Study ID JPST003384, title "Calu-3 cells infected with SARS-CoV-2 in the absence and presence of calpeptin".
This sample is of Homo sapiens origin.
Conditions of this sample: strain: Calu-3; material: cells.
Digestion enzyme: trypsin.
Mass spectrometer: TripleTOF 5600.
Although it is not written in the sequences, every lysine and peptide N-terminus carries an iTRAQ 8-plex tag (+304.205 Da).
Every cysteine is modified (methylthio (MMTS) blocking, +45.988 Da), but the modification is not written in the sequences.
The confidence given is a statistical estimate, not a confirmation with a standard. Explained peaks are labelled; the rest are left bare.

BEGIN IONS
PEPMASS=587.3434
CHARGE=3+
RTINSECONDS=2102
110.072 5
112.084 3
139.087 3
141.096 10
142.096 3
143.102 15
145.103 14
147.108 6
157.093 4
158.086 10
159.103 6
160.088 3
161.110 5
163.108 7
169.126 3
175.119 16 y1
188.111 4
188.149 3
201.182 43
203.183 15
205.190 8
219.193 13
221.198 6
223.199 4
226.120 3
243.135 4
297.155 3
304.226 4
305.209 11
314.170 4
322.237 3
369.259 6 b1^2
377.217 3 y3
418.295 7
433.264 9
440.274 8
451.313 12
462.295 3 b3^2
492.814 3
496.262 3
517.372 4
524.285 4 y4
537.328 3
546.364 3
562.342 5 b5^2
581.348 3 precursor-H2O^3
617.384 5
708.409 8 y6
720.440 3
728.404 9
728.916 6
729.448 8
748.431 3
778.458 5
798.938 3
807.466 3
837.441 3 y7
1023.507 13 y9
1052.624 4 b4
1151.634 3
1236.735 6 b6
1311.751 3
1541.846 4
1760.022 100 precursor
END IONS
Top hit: KGEEALFTTR
How sure: 0.90
Lower-ranked matches: n/a
PTMs: only the fixed ones
Precursor error: -0.3 ppm
Cleavages seen: 7 of 9
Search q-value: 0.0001
Protein: Translocation protein SEC62 (SEC62, Q99442)
Location: 66-75
Stretches of unproven order: G2-E3